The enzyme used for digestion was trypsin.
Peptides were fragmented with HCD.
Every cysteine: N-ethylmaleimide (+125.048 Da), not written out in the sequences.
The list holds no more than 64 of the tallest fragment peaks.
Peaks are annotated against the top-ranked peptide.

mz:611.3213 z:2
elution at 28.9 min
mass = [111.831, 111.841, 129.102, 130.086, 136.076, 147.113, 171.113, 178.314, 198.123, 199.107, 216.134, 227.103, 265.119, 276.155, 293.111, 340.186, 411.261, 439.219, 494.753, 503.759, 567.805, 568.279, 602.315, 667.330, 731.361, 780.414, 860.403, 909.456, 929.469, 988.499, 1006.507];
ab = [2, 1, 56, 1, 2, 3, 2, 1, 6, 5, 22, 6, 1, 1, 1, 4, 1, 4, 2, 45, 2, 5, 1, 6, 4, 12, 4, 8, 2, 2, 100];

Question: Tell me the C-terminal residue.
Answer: Lysine (K).

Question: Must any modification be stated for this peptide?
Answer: None.

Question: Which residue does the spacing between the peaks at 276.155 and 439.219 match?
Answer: The distance between the peaks is 163.064, which fits the residue mass of tyrosine (Y), 163.063.

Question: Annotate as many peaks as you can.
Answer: y1-H2O 129.10; y1-NH3 130.09; imm Y 136.08; y1 147.11; b2-H2O 198.12; b2-NH3 199.11; b2 216.13; int. PE 227.10; int. EY-CO 265.12; y2 276.16; int. EY 293.11; int. PEL 340.19; y3 439.22; y8-H2O(2+) 494.75; y8(2+) 503.76; y9(2+) 567.81; precursor-H2O(2+) 602.32; y5 667.33; int. PELVEY 731.36; y6 780.41; y7 909.46; b8-NH3 929.47; y8-H2O 988.50; y8 1006.51

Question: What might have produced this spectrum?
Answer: SKPELVEYEK (firm)